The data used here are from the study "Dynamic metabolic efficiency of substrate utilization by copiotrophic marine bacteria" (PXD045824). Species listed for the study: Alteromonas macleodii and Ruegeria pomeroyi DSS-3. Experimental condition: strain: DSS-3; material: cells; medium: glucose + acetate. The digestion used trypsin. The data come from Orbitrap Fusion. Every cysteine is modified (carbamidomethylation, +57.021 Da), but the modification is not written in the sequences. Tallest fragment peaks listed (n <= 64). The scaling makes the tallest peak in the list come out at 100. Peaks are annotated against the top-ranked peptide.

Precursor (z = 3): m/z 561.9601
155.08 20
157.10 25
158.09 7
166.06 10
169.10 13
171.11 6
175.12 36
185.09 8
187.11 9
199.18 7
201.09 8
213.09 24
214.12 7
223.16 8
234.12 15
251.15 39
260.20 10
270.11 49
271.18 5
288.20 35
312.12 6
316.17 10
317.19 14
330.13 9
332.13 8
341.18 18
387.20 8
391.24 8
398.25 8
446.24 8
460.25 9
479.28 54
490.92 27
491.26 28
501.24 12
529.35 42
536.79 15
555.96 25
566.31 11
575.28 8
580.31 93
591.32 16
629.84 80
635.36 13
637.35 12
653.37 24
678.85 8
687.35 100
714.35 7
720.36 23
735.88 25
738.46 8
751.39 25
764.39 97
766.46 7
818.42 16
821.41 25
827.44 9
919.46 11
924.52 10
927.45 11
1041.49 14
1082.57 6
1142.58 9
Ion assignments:
y1 +R	175.12
y3 +AA	317.19
y4 +E	446.24
y5 +E	575.28
y8++ +ILR	479.28
y9++ +D	536.79
y10++ +S	580.31
y11++ +V	629.84
y12++ +D	687.35
y13++ +P	735.88
y13+++	490.92
y14++ +G	764.39
b2 +GV	157.10
b3 +G	214.12
y1-NH3	158.09
y6-NH3	714.35
y7-NH3	827.44
y10-NH3	1142.58
y12-NH3++	678.85
precursor-H2O+++	555.96
internal GP	155.08
internal VS-H2O	169.10
internal PD-CO	185.09
internal VS	187.11
internal EA	201.09
internal PD	213.09
internal GPD	270.11
internal EEA-H2O	312.12
internal EEA	330.13
y13+++ isotope	491.26
Top hit: GVGPDVSDILREEAAR
Match probability: 0.99
Modifications: none | Calculated monoisotopic mass: 1682.8588 Da | Precursor error: -0.2 ppm | Bonds covered: 11 of 15 | From protein: MJ0042 family finger-like domain protein (SPO0336, Q5LXB6) | Species: Ruegeria pomeroyi | Precursor neutral mass: 1682.858 Da
Likely co-fragmented peptide: LHPAFANLTEAEMIK (3+, m/z 562.30): b2 251.15, y2 260.20, y3 391.24, y5 591.32, b6 637.35, y6 720.36, b7 751.39, y7 821.41